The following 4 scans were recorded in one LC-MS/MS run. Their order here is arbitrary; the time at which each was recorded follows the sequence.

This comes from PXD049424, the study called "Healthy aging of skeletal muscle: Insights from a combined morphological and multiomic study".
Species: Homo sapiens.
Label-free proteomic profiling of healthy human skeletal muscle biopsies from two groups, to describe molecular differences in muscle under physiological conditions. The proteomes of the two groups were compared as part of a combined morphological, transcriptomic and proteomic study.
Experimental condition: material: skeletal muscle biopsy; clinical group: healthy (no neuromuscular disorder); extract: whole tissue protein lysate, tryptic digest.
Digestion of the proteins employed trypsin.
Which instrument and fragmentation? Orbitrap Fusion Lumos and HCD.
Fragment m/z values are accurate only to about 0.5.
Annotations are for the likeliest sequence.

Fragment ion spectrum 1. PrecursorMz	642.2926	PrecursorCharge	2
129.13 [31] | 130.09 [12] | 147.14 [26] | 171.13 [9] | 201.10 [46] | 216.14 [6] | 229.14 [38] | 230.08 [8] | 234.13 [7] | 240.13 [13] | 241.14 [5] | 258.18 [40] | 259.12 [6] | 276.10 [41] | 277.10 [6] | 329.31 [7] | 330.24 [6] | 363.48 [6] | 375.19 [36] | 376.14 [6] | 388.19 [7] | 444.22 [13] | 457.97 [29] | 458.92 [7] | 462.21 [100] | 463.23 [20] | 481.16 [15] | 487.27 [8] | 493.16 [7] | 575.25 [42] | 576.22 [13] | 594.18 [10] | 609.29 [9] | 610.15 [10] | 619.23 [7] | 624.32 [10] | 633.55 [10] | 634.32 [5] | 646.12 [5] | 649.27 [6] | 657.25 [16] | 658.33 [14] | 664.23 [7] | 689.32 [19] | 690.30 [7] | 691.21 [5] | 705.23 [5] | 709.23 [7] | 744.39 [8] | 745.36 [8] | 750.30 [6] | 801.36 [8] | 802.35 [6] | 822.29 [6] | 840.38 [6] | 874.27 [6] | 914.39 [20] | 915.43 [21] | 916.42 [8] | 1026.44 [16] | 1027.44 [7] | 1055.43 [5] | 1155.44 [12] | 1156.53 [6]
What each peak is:
147.14,y1 +K
276.10,y2 +E
375.19,y3 +V
462.21,y4 +S
575.25,y5 +L
689.32,y6 +N
840.38,y7 +C(+47.98)
1055.43,y9 +TN
229.14,b2 +VE
444.22,b4 +TN
709.23,b6 +C(+47.98)N
129.13,y1-H2O
201.10,a2
633.55,parent-H2O^2
376.14,y3 isotope
463.23,y4 isotope
576.22,y5 isotope
690.30,y6 isotope
Top candidate: VETNC(+47.98)NLSVEK, probable, 90%
Recorded at 20.0 min

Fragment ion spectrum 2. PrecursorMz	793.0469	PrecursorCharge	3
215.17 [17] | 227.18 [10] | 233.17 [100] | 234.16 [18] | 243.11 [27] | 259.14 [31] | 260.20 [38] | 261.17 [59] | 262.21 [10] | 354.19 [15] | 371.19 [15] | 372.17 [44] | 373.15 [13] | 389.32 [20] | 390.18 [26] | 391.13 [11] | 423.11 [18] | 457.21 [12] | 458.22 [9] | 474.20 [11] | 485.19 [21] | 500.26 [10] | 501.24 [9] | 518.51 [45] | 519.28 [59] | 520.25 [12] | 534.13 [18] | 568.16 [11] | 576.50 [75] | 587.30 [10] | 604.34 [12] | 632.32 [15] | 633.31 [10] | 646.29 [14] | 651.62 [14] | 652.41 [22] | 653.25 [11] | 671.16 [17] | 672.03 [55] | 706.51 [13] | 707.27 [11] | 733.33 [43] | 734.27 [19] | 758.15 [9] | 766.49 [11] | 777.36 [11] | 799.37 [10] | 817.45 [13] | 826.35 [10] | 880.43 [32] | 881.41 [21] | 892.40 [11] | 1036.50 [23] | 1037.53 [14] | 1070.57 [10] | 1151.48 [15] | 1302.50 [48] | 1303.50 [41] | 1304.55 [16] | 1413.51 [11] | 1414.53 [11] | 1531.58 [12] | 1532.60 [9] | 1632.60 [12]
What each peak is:
260.20,y2 +IK
389.32,y3 +E
646.29,y5 +QE
733.33,y6 +S
880.43,y7 +F
1036.50,y8 +R
1151.48,y9 +D
576.50,y9^2
1302.50,y10 +C(+47.98)
1531.58,y12 +TQ
766.49,y12^2
1632.60,y13 +T
261.17,b2 +FL
390.18,b3 +E
519.28,b4 +E
632.32,b5 +L
671.16,b11^2
371.19,y3-H2O
500.26,y4-H2O
233.17,a2
604.34,a5
243.11,b2-H2O or y2-NH3
372.17,b3-H2O or y3-NH3
520.25,b4 isotope
734.27,y6 isotope
881.41,y7 isotope
1037.53,y8 isotope
1303.50,y10 isotope
1532.60,y12 isotope
Top candidate: FLEELLTTQC(+47.98)DRFSQEEIK, probable, 90%
Recorded at 71.5 min

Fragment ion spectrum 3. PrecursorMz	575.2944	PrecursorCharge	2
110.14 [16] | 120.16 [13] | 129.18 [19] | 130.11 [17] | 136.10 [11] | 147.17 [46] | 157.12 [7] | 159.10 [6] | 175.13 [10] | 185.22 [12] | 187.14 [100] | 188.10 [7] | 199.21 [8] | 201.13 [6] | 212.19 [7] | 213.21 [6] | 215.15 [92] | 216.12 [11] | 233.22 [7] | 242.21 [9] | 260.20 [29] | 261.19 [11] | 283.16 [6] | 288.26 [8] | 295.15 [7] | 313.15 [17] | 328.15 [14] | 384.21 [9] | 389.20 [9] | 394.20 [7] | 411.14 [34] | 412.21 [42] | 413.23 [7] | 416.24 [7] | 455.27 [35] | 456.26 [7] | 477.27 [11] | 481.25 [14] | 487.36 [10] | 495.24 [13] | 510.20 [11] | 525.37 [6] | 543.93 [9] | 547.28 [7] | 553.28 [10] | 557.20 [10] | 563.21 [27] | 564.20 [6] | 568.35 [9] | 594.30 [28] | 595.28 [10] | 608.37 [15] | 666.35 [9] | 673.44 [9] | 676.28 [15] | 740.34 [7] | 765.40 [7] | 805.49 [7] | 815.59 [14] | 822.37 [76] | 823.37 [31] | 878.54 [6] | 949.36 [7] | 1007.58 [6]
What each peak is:
147.17,y1 +K
260.20,y2 +L
411.14,y3 +C(+47.98)
510.20,y4 +V
822.37,y8
215.15,b2 +DV
328.15,b3 +L
129.18,y1-H2O
242.21,y2-H2O
394.20,y3-NH3
805.49,y8-NH3
187.14,a2
823.37,y8 isotope
Top candidate: DVLPGSAVC(+47.98)LK, probable, 90%
Recorded at 59.4 min

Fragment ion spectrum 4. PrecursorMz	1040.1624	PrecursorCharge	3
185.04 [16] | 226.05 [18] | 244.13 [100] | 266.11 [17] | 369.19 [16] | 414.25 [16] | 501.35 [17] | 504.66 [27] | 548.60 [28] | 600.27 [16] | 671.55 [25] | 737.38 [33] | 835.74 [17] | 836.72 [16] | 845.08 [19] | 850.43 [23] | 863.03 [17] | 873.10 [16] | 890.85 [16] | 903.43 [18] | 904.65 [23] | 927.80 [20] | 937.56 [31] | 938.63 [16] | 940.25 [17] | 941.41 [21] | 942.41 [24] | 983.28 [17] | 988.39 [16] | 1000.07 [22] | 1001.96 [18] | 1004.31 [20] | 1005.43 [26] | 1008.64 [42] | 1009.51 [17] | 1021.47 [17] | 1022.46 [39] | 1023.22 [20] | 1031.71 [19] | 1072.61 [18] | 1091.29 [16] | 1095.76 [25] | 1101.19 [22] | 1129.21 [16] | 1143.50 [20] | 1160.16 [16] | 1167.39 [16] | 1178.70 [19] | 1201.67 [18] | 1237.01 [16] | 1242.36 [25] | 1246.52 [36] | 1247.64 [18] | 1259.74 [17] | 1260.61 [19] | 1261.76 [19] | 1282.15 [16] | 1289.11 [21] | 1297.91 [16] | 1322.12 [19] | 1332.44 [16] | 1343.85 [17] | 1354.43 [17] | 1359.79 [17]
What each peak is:
244.13,y2 +PK
414.25,y4 +GL
501.35,y5 +S
600.27,y6 +V
737.38,y7 +H
369.19,y7^2
850.43,y8 +L
937.56,y9 +S
1008.64,y10 +A
1095.76,y11 +S
1246.52,y12 +C(+47.98)
1359.79,y13 +L
266.11,b2 +QH
845.08,b16^2
1091.29,b21^2
226.05,b4^2 or y2-H2O
938.63,y9 isotope
1009.51,y10 isotope
Top candidate: QHQGTYTC(+57.02)IASNAAGQALC(+47.98)SASLHVSGLPK, probable, 90%
Recorded at 54.9 min